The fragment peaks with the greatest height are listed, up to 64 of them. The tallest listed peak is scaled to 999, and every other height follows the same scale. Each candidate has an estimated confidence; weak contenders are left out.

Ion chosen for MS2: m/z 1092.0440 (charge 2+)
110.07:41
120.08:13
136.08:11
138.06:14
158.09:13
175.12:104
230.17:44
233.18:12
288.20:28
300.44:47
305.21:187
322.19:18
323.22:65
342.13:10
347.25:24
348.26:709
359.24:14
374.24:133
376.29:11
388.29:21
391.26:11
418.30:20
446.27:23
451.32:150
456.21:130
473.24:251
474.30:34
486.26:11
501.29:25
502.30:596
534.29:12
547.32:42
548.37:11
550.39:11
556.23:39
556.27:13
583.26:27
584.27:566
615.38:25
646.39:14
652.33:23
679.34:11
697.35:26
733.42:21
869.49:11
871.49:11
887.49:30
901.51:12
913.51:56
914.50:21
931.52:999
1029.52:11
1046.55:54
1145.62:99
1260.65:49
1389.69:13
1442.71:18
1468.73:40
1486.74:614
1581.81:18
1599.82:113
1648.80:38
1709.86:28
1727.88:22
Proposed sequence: (tmtpro)-C(triox)QLPEDVDPTSVTSALR - fairly high
Calculated monoisotopic mass: 2182.0748 Da | Share of listed intensity explained: 57% | Bond coverage: 15 of 16 | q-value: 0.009 | Precursor neutral mass: 2182.073 Da | Residues whose order the peaks leave open: P9-T10
Ion assignments: y(1)-NH3 at 158.09 | y(1) at 175.12 | y(2) at 288.20 | whole tag at 305.21 | internal PED at 342.13 | y(3) at 359.24 | y(4) at 446.27 | b(1) at 456.21 | internal PTSVT at 486.26 | y(5) at 547.32 | internal PEDVD at 556.23 | a(2) at 556.27 | b(2) at 584.27 | y(6) at 646.39 | b(3)-H2O at 679.34 | b(3) at 697.35 | y(7) at 733.42 | y(9)-H2O at 913.51 | y(9)-NH3 at 914.50 | y(9) at 931.52 | y(10)-NH3 at 1029.52 | y(10) at 1046.55 | y(11) at 1145.62 | y(12) at 1260.65 | y(13) at 1389.69 | y(14)-H2O at 1468.73 | y(14) at 1486.74 | y(15)-H2O at 1581.81 | y(15) at 1599.82 | y(16) at 1727.88

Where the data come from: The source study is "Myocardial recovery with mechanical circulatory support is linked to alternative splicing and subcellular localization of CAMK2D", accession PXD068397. Sampled organism(s): Homo sapiens. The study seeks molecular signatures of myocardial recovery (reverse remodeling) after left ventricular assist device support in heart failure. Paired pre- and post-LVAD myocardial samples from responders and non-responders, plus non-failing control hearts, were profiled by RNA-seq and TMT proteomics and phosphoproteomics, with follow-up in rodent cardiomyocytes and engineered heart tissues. The peptides result from digestion with trypsin. Spectra from Q Exactive HF-X. Where isotope peaks gave a fragment's charge, it was converted to its singly charged m/z.